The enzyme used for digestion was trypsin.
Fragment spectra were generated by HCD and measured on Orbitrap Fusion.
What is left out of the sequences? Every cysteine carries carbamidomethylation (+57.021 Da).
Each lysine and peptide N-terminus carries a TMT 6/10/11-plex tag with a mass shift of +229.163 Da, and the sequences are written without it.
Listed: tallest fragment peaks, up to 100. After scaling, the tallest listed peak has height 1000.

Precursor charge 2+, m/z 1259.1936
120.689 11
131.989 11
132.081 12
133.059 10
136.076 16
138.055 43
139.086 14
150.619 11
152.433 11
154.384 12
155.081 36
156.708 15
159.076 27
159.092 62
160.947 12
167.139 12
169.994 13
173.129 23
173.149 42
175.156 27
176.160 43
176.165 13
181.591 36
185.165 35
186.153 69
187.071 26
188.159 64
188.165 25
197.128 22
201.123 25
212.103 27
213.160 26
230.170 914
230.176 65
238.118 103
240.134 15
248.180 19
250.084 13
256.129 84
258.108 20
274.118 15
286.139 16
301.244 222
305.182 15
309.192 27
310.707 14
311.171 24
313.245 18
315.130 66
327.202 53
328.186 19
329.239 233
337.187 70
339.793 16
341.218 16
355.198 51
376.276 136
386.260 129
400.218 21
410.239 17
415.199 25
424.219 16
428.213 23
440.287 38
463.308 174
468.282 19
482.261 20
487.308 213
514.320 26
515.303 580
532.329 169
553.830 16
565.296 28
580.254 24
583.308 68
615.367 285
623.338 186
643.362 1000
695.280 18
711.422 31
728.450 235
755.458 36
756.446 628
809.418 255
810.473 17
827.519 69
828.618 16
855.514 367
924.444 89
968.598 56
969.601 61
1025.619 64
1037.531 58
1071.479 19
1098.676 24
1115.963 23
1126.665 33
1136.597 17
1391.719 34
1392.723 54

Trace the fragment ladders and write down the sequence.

A precursor at m/z 1259.1936 with charge 2+ means a neutral mass of 2516.373 Da.

The y series goes from the C-terminus, and its starting value is water plus a proton (19.018):
y1 376.276: +357.258 = K(+229.16)
y2 463.308: +87.032 = S
y3 623.338: +160.030 = C(+57.02)
y4 809.418: +186.080 = W
y5 924.444: +115.026 = D
y6 1037.531: +113.087 = L/I
y7 1136.597: +99.066 = V
y? 1391.719: +255.122 = an unresolved gap
The last y ion falls 1125.66 short of MH+, which corresponds to an unresolved gap

b ions, from the N-terminus, starting at a proton (1.007):
b1 329.239: +328.232 = V with the terminal +229.16
b2 386.260: +57.021 = G
b3 515.303: +129.043 = E
b4 643.362: +128.059 = Q
b5 756.446: +113.084 = L/I
b6 855.514: +99.068 = V
b7 968.598: +113.084 = L/I
b8 1025.619: +57.021 = G
b9 1126.665: +101.046 = T

From these steps alone: VGEQLVLGT[255.122 Da]VLDWCSK. Any L could be I.

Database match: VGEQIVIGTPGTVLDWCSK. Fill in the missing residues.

- PGT: calculated 255.122, observed 255.122
Its calculated mass is 2516.371 Da, and the precursor gives 2516.373.

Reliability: 99%
Labelled peaks: PG internal (155.081) | GT internal (159.076) | imm(W) (159.092) | TV-CO internal (173.129) | IV-CO internal (185.165) | GE internal (187.071) | TV internal (201.123) | IV internal (213.160) | intact tag (230.170) | GTP-H2O internal (238.118) | GTP internal (256.129) | EQ internal (258.108) | a1 (301.244) | GEQ internal (315.130) | VLD internal (328.186) | b1 (329.239) | QIV internal (341.218) | PGTV internal (355.198) | y1 (376.276) | b2 (386.260) | LDW internal (415.199) | GEQI internal (428.213) | y2 (463.308) | PGTVL internal (468.282) | a3 (487.308) | b3 (515.303) | PGTVLD internal (583.308) | a4 (615.367) | y3 (623.338) | b4 (643.362) | a5 (728.450) | b5 (756.446) | y4 (809.418) | a6 (827.519) | b6 (855.514) | y5 (924.444) | b7 (968.598) | b7 iso1 (969.601) | b8 (1025.619) | y6 (1037.531) | a9 (1098.676) | b9 (1126.665) | y7 (1136.597) | y10 (1391.719) | y10 iso1 (1392.723)